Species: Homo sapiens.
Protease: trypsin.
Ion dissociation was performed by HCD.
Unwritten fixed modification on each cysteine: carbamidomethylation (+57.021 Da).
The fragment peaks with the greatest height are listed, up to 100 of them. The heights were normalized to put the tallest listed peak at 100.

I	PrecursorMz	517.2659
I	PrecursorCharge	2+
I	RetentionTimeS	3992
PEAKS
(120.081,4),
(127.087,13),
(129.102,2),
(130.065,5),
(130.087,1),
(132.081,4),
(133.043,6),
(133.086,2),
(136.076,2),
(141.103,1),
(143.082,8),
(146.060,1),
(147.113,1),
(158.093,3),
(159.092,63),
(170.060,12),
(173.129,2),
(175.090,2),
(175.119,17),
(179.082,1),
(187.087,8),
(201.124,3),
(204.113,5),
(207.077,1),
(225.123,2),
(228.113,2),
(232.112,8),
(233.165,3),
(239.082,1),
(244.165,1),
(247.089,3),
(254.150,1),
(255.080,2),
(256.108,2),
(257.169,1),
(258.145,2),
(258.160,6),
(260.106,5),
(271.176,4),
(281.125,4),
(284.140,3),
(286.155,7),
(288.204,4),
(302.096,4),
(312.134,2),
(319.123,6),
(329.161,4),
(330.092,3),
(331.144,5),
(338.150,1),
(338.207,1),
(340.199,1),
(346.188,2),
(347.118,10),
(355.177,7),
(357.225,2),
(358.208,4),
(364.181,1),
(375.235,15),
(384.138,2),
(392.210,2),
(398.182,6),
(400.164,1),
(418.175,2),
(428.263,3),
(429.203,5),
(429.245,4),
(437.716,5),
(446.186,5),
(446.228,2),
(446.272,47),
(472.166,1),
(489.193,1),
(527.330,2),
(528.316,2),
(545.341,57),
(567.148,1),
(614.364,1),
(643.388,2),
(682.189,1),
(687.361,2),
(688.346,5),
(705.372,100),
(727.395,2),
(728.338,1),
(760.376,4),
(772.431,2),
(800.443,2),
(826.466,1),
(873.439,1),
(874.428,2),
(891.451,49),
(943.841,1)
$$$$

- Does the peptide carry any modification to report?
  Yes, this peptide carries carbamylation on the N-terminus.

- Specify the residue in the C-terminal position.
  R (arginine).

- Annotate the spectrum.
  133.043 -> Imm-C(cam) | 143.082 -> b1 | 158.093 -> y1-NH3 | 159.092 -> Imm-W | 173.129 -> int. SL-CO | 175.119 -> y1 | 201.124 -> int. SL | 232.112 -> int. CV-CO | 258.145 -> int. VAS | 260.106 -> int. CV | 271.176 -> y2-NH3 | 288.204 -> y2 | 319.123 -> int. WC-CO | 329.161 -> b2 | 331.144 -> int. CVA | 347.118 -> int. WC | 357.225 -> y3-H2O | 358.208 -> y3-NH3 | 375.235 -> y3 | 418.175 -> int. CVAS | 428.263 -> y4-H2O | 429.245 -> y4-NH3 | 437.716 -> y7-NH3²⁺ | 446.186 -> int. WCV | 446.228 -> y7²⁺ | 446.272 -> y4 | 489.193 -> b3 | 527.330 -> y5-H2O | 528.316 -> y5-NH3 | 545.341 -> y5 | 687.361 -> y6-H2O | 688.346 -> y6-NH3 | 705.372 -> y6 | 873.439 -> y7-H2O | 874.428 -> y7-NH3 | 891.451 -> y7

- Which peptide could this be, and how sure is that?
  (carb)-VWCVASLR
Reliability: secure, 99%
Alternative assignments: none

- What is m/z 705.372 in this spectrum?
  Identity of m/z 705.372: y6 - the last 6 residues (CVASLR), charge 1+.